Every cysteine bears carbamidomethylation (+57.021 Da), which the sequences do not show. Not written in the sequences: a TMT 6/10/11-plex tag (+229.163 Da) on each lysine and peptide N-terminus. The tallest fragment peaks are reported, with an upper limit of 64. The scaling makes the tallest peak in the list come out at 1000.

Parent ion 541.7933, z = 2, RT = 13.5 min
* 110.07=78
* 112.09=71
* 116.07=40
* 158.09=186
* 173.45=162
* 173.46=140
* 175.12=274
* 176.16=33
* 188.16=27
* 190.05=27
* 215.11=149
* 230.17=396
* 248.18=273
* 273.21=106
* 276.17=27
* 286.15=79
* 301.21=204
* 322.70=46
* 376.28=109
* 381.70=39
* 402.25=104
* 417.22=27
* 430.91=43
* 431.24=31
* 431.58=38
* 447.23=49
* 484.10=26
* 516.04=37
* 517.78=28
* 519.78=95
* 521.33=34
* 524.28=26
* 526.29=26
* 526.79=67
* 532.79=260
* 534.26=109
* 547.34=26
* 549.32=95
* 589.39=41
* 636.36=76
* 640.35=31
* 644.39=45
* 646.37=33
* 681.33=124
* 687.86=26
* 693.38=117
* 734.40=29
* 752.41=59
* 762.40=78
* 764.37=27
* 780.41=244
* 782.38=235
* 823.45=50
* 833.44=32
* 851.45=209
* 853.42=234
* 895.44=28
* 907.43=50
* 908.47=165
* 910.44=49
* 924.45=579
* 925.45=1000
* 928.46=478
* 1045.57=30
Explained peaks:
* 112.09 = imm(R-NH3)
* 158.09 = y1-NH3
* 175.12 = y1
* 215.11 = y2-NH3
* 230.17 = whole tag
* 273.21 = a1
* 286.15 = y3-NH3
* 301.21 = b1
* 402.25 = b2
* 447.23 = y5
* 521.33 = a3
* 532.79 = p-H2O 2+
* 534.26 = y6
* 549.32 = b3
* 636.36 = b4
* 681.33 = y7
* 693.38 = b5
* 752.41 = a6
* 762.40 = b6-H2O
* 764.37 = y8-H2O
* 780.41 = b6
* 782.38 = y8
* 823.45 = a7
* 833.44 = b7-H2O
* 851.45 = b7
* 908.47 = b8
Call: ATFSGSAGR - 99%
Molecular formula: C43[13C]4H76N13[15N]O15; Share of listed intensity explained: 46%; Bonds covered: 8 of 8; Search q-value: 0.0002; Taxon: Homo sapiens; Order not fixed by the main ion series: none

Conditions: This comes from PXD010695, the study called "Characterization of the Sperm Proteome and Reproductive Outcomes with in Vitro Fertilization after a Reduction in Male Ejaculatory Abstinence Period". This one is from Homo sapiens. Sample details: material: sperm from semen; clinical group: normal. Proteolysis was carried out with trypsin. The peptide ions were fragmented by HCD; the mass spectrometer was Orbitrap Fusion.